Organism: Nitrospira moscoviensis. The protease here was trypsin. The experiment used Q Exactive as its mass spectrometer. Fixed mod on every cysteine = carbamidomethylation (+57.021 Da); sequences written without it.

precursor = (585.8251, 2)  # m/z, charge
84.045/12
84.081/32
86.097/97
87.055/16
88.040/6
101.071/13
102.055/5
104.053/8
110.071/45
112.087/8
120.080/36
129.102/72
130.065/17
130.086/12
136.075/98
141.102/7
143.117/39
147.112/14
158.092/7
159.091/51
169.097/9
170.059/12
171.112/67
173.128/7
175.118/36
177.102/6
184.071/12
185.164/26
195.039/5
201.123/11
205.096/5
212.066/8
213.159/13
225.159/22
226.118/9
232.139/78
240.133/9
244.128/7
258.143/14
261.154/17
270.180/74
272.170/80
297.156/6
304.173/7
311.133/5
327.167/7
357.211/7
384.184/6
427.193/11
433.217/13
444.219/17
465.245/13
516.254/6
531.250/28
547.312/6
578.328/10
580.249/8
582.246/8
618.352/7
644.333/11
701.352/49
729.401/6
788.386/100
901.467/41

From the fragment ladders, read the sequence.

The precursor is at m/z 585.8251, its charge is 2+, and its neutral mass is 1169.636 Da.

y series, read from the C-terminus, beginning at water plus a proton (19.018):
y1 175.118: +156.100 = R
y2 232.139: +57.021 = G
y4 444.219: +212.080 = a gap (could be D + P, in either order)
y5 531.250: +87.031 = S
y6 644.333: +113.083 = L/I
y7 701.352: +57.019 = G
y8 788.386: +87.034 = S
y9 901.467: +113.081 = L/I
From the end of the y ladder to the whole peptide (MH+): 269.18 = a gap (could be L/I + R, in either order)

From a start of one proton (1.007), the b ions read from the N-terminal end:
b2 171.112: +170.105 = a gap (could be A + V, or G + L/I, in either order)
b3 270.180: +99.068 = V

What the steps support is [170.105]VLSGLS[212.080]GR; they leave the rest open. L = Leu or Ile.

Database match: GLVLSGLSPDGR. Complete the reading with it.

GL accounts for the 170.105 gap (calc. 170.106).
PD accounts for the 212.080 gap (calc. 212.080).
Total: 1169.640 Da calculated, 1169.636 Da from the precursor.

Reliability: 99%
Marked peaks: 86.10 is imm. L/I; 88.04 is imm. D; 112.09 is imm. R-NH3; 143.12 is a2; 158.09 is y1-NH3; 171.11 is b2; 173.13 is internal LS-CO; 175.12 is y1; 185.16 is internal LV-CO; 201.12 is internal LS; 213.16 is internal LV; 232.14 is y2; 240.13 is internal LSG-H2O; 258.14 is internal LSG; 270.18 is b3; 357.21 is internal VLSG; 427.19 is y4-NH3; 444.22 is y4; 531.25 is y5; 644.33 is y6; 701.35 is y7; 788.39 is y8; 901.47 is y9